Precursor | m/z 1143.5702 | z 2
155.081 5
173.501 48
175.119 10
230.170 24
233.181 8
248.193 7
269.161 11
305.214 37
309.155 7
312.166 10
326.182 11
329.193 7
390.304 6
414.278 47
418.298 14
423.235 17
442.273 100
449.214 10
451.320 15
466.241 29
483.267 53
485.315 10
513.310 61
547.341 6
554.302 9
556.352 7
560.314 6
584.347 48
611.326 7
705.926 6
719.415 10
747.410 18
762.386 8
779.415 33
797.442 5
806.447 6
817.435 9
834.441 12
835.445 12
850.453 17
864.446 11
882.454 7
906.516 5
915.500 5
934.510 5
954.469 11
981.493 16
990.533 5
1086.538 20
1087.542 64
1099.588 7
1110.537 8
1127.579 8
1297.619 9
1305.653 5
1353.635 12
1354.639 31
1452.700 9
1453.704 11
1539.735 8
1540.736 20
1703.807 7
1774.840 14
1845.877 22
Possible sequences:
#1 [+304.2071]-HAAYSVGWEMAPAGAPGPGR, probability 99%
Mods: a TMTpro tag on the N-terminus
Elemental formula: C96[13C]7H153N27[15N]2O28S
Error: -3.4 ppm
Matched intensity: 59%
Protein match: Immunoglobulin superfamily member 8 (Igsf8, A0A8I6ANQ3)
Measured neutral mass: 2285.126 Da
Fragment assignments:
- int. PG, 155.081
- y1, 175.119
- whole tag, 305.214
- int. PGPG, 309.155
- y3-NH3, 312.166
- y3, 329.193
- a1, 414.278
- b1, 442.273
- y5-NH3, 466.241
- y5, 483.267
- a2, 485.315
- b2, 513.310
- y6, 554.302
- a3, 556.352
- b3, 584.347
- y7, 611.326
- a4, 719.415
- b4, 747.410
- y9-NH3, 762.386
- y9, 779.415
- a5, 806.447
- b5, 834.441
- b5 13C, 835.445
- y10, 850.453
- b6-H2O, 915.500
- y11, 981.493
- b7, 990.533
- y12, 1110.537
- b9, 1305.653
- y14, 1353.635
- y15, 1452.700
- y15 13C, 1453.704
- y16, 1539.735

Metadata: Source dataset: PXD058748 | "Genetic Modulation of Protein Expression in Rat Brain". Sample from Rattus norvegicus. Recorded for this sample: material: whole brain. Digestion was done with trypsin. Run on Orbitrap Fusion, fragmented with HCD.